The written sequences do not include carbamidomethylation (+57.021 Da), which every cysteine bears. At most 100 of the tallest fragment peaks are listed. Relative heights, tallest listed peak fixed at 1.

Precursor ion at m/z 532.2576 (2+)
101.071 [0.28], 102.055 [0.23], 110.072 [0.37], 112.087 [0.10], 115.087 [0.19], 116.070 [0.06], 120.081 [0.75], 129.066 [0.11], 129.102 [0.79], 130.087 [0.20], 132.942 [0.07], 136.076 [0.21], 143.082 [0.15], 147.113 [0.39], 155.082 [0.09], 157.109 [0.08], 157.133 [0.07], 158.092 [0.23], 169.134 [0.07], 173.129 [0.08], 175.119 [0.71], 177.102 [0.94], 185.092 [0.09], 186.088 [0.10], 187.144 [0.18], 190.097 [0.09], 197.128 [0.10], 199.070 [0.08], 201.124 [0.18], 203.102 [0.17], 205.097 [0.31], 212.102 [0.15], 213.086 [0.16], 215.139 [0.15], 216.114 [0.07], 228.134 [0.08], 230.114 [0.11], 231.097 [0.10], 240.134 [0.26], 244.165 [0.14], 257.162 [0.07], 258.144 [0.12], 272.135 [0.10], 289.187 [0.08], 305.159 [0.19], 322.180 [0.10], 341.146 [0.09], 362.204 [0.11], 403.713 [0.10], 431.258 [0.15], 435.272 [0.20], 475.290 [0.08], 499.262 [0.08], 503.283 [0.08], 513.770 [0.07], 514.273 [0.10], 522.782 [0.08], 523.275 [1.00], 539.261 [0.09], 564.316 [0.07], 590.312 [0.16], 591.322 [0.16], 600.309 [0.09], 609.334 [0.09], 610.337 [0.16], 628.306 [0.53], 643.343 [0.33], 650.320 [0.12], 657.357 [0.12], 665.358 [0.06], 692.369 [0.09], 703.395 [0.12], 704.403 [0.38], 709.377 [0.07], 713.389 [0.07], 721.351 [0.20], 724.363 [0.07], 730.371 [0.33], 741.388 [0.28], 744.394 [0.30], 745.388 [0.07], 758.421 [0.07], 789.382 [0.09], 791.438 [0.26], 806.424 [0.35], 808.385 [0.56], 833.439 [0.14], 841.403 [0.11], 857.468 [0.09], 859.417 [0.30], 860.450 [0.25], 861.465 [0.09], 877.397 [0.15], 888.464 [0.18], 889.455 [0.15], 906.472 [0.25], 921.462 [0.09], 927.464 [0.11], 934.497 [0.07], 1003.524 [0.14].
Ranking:
#1 GFESPDNGLK (prob. 99%)
Modifications: none | Elemental formula: C46H70N12O17 | Monoisotopic mass: 1062.4982 Da | Mass error: +2.3 ppm | Bond coverage: 5 of 9 | Measured neutral mass: 1062.501 Da | Order not shown by the fragments: G1-F2, P5-D6, N7-L9
Assigned peaks: 102.055 is immonium E, 120.081 is immonium F, 129.102 is y1-H2O, 130.087 is y1-NH3, 147.113 is y1, 177.102 is a2, 205.097 is b2, 322.180 is y6++, 431.258 is y4, 643.343 is y6, 730.371 is y7, 841.403 is y8-H2O, 859.417 is y8

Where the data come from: Peptides were generated by digestion with trypsin. Fragmentation type: HCD.